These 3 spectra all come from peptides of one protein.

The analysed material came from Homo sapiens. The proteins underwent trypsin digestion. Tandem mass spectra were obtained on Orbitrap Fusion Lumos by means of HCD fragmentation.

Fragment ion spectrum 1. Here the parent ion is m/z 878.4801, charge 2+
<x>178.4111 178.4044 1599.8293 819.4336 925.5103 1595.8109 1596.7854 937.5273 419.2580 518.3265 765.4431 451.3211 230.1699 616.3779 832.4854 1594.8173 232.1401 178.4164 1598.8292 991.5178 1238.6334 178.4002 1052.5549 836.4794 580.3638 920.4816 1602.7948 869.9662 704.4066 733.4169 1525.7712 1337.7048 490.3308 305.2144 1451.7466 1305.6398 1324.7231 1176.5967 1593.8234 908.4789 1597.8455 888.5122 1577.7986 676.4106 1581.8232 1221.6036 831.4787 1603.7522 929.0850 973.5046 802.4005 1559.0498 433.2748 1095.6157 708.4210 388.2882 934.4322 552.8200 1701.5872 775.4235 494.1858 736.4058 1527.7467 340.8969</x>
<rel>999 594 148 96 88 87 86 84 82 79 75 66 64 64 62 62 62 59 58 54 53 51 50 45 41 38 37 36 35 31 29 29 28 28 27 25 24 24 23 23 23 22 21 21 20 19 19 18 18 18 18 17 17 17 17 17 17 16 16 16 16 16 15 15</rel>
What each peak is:
305.2144,cleaved tag
419.2580,b1
451.3211,y1
490.3308,a2
518.3265,b2
580.3638,y2
676.4106,a3
704.4066,b3
708.4210,y3
765.4431,y4
802.4005,b4-NH3
819.4336,b4
836.4794,y5
869.9662,prec-NH3++
920.4816,b5
937.5273,y6
973.5046,b6-H2O
991.5178,b6
1052.5549,y7
1176.5967,b8
1221.6036,y8-NH3
1238.6334,y8
1305.6398,b9
1337.7048,y9
Top candidate: [+304.2071]-NVWDTAGQEK[+304.2071], almost certain, 99%

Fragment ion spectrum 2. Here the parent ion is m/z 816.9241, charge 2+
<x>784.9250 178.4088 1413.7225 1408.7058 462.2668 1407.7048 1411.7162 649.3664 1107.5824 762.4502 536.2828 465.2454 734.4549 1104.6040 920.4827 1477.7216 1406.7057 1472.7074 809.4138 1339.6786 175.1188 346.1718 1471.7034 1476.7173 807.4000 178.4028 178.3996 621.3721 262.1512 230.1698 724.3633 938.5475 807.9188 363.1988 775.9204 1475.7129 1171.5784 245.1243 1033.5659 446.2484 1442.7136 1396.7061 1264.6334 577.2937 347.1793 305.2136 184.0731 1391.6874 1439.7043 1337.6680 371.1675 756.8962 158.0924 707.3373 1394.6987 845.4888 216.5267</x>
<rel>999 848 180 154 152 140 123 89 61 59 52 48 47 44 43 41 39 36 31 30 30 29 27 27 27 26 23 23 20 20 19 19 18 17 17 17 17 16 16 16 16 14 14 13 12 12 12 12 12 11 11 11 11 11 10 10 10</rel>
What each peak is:
158.0924,y1-NH3
175.1188,y1
245.1243,y2-NH3
262.1512,y2
305.2136,cleaved tag
346.1718,y3-NH3
363.1988,y3
462.2668,y4
465.2454,b1
536.2828,b2
577.2937,y5
621.3721,a3
649.3664,b3
707.3373,y6-NH3
724.3633,y6
734.4549,a4
762.4502,b4
784.9250,prec-CH4SO++
807.4000,y7-CH4SO
807.9188,prec-H2O++
845.4888,b5-CH4SO
920.4827,y8-CH4SO
1033.5659,y9-CH4SO
1104.6040,y10-CH4SO
1107.5824,b7-CH4SO
1171.5784,b7
Top candidate: [+304.2071]-C[+57.0215]AIIM[+15.9949]FDVTSR, almost certain, 99%

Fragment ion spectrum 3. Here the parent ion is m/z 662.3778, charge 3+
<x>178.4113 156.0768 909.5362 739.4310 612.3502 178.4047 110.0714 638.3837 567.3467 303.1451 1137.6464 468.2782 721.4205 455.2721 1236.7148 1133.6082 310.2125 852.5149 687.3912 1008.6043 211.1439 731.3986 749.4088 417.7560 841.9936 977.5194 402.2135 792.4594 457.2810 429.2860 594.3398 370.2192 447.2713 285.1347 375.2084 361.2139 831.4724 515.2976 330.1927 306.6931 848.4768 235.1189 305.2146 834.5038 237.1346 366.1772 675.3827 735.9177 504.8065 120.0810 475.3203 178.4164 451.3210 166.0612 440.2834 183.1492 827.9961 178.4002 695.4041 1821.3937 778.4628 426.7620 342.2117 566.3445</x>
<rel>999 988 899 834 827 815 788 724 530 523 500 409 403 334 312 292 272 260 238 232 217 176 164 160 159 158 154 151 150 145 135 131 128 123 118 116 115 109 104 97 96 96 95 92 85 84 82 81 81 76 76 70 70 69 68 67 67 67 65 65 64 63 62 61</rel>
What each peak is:
110.0714,Imm-H
120.0810,Imm-F
156.0768,y1
183.1492,int PL-CO
211.1439,int PL
235.1189,int HP
237.1346,int VH
285.1347,y2-H2O
303.1451,y2
305.2146,cleaved tag
310.2125,int PLV
366.1772,int EVH
375.2084,y6++
402.2135,y3
440.2834,a1
447.2713,int VHPL
457.2810,int PLVF
468.2782,b1
515.2976,y4
567.3467,b2
612.3502,y5
638.3837,b3
687.3912,b10++
721.4205,b4-H2O
735.9177,b11++
739.4310,b4
749.4088,y6
792.4594,b12++
834.5038,b5-H2O
841.9936,b13++
848.4768,y7
852.5149,b5
909.5362,b6
977.5194,y8
1008.6043,b7
1133.6082,y10
1137.6464,b8
1236.7148,b9
Top candidate: [+304.2071]-YVATLGVEVHPLVFH, almost certain, 99%

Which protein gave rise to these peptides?
GTP-binding nuclear protein Ran (RAN, P62826).

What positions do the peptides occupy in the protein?
YVATLGVEVHPLVFH (39-53), NVWDTAGQEK (62-71), CAIIMFDVTSR (85-95).

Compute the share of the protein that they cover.
Sequence coverage is 17% (36 of 216 residues).